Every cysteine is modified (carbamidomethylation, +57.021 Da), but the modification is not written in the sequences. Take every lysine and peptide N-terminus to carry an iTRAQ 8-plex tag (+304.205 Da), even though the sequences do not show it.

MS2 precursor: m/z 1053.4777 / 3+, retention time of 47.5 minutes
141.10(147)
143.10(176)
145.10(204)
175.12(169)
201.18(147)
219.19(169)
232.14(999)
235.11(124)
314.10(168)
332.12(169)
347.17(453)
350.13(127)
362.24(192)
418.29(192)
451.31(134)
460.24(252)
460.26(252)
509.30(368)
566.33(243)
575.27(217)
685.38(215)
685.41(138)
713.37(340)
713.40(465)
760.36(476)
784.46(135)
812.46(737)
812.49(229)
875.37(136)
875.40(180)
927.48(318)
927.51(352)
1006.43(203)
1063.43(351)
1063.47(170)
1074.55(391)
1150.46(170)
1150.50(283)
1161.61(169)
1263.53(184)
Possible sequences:
1) GFGFVN(+0.98)FSSDESASSALSGMDGQDLN(+0.98)GR	98%
Monoisotopic mass: 3157.4089 Da; Intensity explained: 60%; Bond coverage: 16 of 27; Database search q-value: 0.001; Neutral mass: 3157.411 Da; Residues the ladder does not order: S8-L17, G22-Q23, D24-L25
Peak identities: y(1) = 175.12; y(2) = 232.14; internal N(+0.98)FS-H2O = 332.12; y(3) = 347.17; internal N(+0.98)FS = 350.13; b(1) = 362.24; b(2) = 509.30; b(3) = 566.33; y(5) = 575.27; b(4) = 713.40; y(7) = 760.36; a(5) = 784.46; b(5) = 812.46; y(8) = 875.40; b(6) = 927.48; y(9) = 1006.43; y(10) = 1063.43; b(7) = 1074.55; y(11) = 1150.46

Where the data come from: Source species: Arachis hypogaea. Sample details: run type: fraction series; material: shell; extract: high-pH reversed-phase peptide fraction; itraq channels: mixed treatment conditions. Peptides were generated by digestion with trypsin. Recorded on TripleTOF 5600.